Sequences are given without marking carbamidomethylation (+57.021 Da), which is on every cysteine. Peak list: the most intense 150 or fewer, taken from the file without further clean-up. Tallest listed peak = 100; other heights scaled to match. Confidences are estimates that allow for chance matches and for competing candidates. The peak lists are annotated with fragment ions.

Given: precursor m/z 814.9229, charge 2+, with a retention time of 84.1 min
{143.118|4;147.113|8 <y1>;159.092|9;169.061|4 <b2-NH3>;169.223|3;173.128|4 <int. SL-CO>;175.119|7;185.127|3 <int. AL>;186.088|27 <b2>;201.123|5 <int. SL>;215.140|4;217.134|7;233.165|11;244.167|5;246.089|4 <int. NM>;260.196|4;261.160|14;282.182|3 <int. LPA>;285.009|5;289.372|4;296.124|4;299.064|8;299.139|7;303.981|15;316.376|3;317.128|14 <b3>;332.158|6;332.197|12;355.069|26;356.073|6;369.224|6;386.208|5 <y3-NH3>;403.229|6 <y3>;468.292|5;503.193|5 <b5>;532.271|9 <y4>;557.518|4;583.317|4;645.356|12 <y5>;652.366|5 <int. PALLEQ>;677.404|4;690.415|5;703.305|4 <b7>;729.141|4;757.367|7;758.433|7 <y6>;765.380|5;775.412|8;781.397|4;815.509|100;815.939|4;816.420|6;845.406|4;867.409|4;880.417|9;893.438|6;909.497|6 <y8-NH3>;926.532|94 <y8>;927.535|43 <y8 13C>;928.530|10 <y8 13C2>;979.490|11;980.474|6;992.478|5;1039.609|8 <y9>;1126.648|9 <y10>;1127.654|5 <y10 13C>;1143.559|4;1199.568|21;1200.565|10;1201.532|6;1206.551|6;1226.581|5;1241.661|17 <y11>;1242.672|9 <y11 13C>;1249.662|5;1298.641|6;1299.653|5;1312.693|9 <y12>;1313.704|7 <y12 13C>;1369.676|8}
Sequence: ANMADSLPALLEQQK, probability 0.99
Formula: C69H117N19O24S
Monoisotopic mass: 1627.8240 Da
Matched intensity: 43%
Bond coverage: 11 of 14
Precursor neutral mass: 1627.831 Da
Order taken from the database: A1-N2, P8-A9

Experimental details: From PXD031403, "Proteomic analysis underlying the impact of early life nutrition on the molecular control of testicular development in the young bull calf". The biological material was derived from Bos taurus. Experimental condition: material: testes parenchyma. Peptides were produced with trypsin as the protease. Setup: Q Exactive, HCD.